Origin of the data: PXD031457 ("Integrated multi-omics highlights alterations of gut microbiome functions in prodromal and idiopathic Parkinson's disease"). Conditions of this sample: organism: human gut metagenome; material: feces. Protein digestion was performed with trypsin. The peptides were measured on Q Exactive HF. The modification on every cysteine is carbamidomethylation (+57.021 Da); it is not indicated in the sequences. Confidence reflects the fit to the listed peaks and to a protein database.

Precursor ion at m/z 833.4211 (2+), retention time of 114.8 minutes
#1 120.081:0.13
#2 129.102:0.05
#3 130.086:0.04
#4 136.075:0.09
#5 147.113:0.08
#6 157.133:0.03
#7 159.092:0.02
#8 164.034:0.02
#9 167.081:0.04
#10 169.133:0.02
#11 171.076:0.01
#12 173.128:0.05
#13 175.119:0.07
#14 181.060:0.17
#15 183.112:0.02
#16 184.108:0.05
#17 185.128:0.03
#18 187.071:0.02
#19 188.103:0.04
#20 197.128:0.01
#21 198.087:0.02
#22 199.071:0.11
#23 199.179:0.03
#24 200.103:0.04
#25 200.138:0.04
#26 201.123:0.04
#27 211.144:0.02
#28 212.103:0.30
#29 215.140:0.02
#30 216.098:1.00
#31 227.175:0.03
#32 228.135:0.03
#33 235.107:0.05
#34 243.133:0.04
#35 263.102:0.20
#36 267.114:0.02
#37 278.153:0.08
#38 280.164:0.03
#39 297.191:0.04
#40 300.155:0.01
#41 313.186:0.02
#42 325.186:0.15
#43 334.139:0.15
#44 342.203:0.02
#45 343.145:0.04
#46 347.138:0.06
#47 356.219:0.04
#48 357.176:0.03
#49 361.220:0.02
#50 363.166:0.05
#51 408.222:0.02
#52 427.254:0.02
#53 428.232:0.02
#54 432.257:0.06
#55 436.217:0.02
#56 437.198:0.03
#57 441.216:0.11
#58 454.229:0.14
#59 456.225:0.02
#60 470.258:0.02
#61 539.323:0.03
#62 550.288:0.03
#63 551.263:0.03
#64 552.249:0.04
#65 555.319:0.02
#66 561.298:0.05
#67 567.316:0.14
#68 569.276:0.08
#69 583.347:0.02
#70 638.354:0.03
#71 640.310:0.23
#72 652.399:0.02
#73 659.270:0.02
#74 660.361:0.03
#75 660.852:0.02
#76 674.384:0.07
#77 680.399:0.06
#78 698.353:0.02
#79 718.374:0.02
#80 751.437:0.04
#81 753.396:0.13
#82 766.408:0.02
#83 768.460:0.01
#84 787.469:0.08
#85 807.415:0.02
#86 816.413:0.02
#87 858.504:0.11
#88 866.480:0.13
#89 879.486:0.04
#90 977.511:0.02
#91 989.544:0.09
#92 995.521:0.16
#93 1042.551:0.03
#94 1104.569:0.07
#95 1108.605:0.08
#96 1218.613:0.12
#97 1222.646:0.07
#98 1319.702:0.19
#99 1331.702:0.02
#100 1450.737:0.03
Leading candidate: SQMPNIELIAQYMK (prob. 99%)
Modifications: none | Theoretical neutral mass: 1664.8266 Da | Explained intensity: 64% | Bond coverage: 12 of 13 | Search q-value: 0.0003 | Measured neutral mass: 1664.828 Da | Residues whose order the peaks leave open: S1-Q2
Peak labels: 129.102 = y1-H2O, 130.086 = y1-NH3, 136.075 = Imm-Y, 147.113 = y1, 157.133 = int(IA-CO), 184.108 = int(PN-CO), 185.128 = int(IA), 188.103 = a2, 198.087 = b2-H2O, 199.071 = b2-NH3, 199.179 = int(LI-CO), 200.103 = int(AQ), 200.138 = int(NI-CO), 212.103 = int(PN), 215.140 = int(IE-CO), 216.098 = b2, 227.175 = int(LI), 228.135 = int(NI), 243.133 = int(IE), 278.153 = y2, 313.186 = int(IAQ), 325.186 = int(PNI), 343.145 = int(MPN), 347.138 = b3, 356.219 = int(IEL), 357.176 = int(NIE), 363.166 = int(AQY), 427.254 = int(ELIA), 441.216 = y3, 454.229 = int(PNIE), 456.225 = int(MPNI), 470.258 = int(NIEL), 551.263 = y4-H2O, 552.249 = y4-NH3, 567.316 = int(PNIEL), 569.276 = y4, 640.310 = y5, 680.399 = int(PNIELI), 753.396 = y6, 866.480 = y7, 977.511 = y8-H2O, 995.521 = y8, 1108.605 = y9, 1222.646 = y10, 1319.702 = y11, 1450.737 = y12